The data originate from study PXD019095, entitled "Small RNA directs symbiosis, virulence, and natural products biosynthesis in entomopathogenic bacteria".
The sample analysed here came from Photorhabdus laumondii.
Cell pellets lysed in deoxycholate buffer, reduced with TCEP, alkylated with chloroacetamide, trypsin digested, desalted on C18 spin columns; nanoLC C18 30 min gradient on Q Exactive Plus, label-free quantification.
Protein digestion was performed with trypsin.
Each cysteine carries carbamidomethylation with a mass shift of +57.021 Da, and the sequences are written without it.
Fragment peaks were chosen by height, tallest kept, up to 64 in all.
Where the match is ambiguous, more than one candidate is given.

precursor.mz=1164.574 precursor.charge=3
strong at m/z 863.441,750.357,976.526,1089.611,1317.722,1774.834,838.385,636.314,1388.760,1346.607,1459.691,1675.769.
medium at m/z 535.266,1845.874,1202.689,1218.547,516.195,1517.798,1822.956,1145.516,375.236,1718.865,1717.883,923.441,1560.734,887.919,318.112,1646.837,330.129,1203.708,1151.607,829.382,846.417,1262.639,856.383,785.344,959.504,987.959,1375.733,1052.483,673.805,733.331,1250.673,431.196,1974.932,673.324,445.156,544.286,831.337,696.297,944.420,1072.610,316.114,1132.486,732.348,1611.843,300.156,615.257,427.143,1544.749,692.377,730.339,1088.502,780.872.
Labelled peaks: internal ADL = 300.156, internal EAD = 316.114, b3 = 318.112, internal AEE = 330.129, y3 = 375.236, b4 = 431.196, internal EEAD = 445.156, y4 = 535.266, b5 = 544.286, y5 = 636.314, b6 = 673.324, b12^2 = 673.805, y6-18 = 732.348, y6-17 = 733.331, y6 = 750.357, b14^2 = 780.872, b15-18^2 = 829.382, b15^2 = 838.385, y7-17 = 846.417, y7 = 863.441, b16^2 = 887.919, b17^2 = 923.441, y8-17 = 959.504, y8 = 976.526, b18^2 = 987.959, b19^2 = 1052.483, y9 = 1089.611, b21^2 = 1145.516, y10 = 1202.689, y10 isotope = 1203.708, b11 = 1218.547, y11 = 1317.722, b12 = 1346.607, y12 = 1388.760, b13 = 1459.691, y13 = 1517.798, b14 = 1560.734, y14 = 1646.837, b15 = 1675.769, y15 = 1717.883, y15 isotope = 1718.865, b16 = 1774.834, b17 = 1845.874
Putative IDs: {"MADLLESTHGYQLTDVAEEADILLLNTCSIR": 0.99}
Elemental formula: C149H243N39O53S2; Matched intensity: 85%; Bond coverage: 22 of 30; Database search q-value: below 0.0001; From protein: tRNA-2-methylthio-N(6)-dimethylallyladenosine synthase (miaB, Q7MB63); Species: Photorhabdus laumondii; Observed mass: 3490.700 Da; Order not fixed by the main ion series: M1-D3, S7-Y11, S29-R31